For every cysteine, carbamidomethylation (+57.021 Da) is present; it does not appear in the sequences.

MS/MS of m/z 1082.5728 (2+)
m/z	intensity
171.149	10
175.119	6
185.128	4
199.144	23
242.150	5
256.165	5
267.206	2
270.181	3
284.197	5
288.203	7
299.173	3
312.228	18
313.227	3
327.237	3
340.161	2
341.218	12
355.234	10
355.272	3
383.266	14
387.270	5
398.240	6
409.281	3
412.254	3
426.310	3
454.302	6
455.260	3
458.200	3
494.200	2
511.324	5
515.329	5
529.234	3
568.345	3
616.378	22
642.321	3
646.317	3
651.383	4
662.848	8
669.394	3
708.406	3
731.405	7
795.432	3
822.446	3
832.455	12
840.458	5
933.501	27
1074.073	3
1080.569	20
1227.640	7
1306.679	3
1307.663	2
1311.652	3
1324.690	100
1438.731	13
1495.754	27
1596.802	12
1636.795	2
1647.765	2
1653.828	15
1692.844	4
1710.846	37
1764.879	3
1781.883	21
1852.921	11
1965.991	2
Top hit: VVIAAGGTGNPFFTTDTGAVLR
ID confidence: high
Mods: none | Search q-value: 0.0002 | Neutral mass: 2163.131 Da
Identified fragments:
171.149 a2
175.119 y1
185.128 int. IA
199.144 b2
256.165 int. IAA
284.197 int. VIA
288.203 y2
312.228 b3
341.218 int. GAVL
355.234 int. VIAA
355.272 a4
383.266 b4
387.270 y3
426.310 a5
454.302 b5
511.324 b6
515.329 y5
568.345 b7
616.378 y6
651.383 b8-H2O
662.848 y12²⁺
669.394 b8
708.406 b9-H2O
731.405 y7
822.446 b10-H2O
832.455 y8
840.458 b10
933.501 y9
1080.569 y10
1227.640 y11
1306.679 y12-H2O
1307.663 y12-NH3
1324.690 y12
1438.731 y13
1495.754 y14
1596.802 y15
1636.795 y16-NH3
1653.828 y16
1692.844 y17-H2O
1710.846 y17
1781.883 y18
1852.921 y19
1965.991 y20

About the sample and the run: In terms of species, the sample is from Methylocystis hydrogenophila. Protein cleavage by trypsin. The spectra were recorded on Q Exactive.